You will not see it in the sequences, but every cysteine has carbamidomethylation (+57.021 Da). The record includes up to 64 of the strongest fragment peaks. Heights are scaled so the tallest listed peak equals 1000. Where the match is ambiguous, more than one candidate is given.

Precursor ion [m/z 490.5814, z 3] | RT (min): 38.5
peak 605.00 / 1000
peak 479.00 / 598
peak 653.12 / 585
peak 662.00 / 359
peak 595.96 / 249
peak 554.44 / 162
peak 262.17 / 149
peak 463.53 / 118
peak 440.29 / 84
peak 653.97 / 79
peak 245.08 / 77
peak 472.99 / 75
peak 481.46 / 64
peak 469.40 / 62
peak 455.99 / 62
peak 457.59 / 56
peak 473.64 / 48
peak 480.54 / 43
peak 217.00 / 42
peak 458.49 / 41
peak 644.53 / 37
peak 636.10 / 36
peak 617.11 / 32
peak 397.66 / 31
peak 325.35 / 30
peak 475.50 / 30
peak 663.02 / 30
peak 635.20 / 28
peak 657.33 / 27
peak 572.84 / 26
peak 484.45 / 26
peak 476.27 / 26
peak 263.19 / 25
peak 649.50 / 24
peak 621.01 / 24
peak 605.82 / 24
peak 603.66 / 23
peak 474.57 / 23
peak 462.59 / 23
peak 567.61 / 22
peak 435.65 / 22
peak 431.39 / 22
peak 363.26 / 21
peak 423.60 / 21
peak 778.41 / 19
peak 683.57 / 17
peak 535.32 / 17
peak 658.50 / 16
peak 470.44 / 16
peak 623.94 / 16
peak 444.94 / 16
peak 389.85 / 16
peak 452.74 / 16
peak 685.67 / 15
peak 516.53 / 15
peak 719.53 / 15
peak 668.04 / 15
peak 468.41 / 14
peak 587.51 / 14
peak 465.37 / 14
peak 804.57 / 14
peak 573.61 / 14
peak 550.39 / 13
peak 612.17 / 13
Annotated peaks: b2-17 245.08, b2 262.17, b3 363.26, y7(2+) 440.29, y9(2+) 554.44, y10-18(2+) 595.96, y10(2+) 605.00, y5 649.50, y11(2+) 662.00
Peptide call: FNTEVTENLM[+15.9949]KK [99%]
Modified residues: oxidation on M10
Elemental formula: C63H104N16O22S
Error: -0.6 ppm
Share of listed intensity explained: 43%
Measured neutral mass: 1468.722 Da

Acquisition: The sample under study is from Staphylococcus aureus subsp. aureus str. Newman. Experimental condition: strain: Newman; material: cells; medium: chemically defined medium without methionine; treatment: methionine addition after methionine deprivation; dose: 10 mM methionine; time: 60 min after methionine addition; method: Orbitrap Elite, label-free. Cleaved with trypsin. Fragmentation = CID. Fragment tolerance: 0.5 m/z.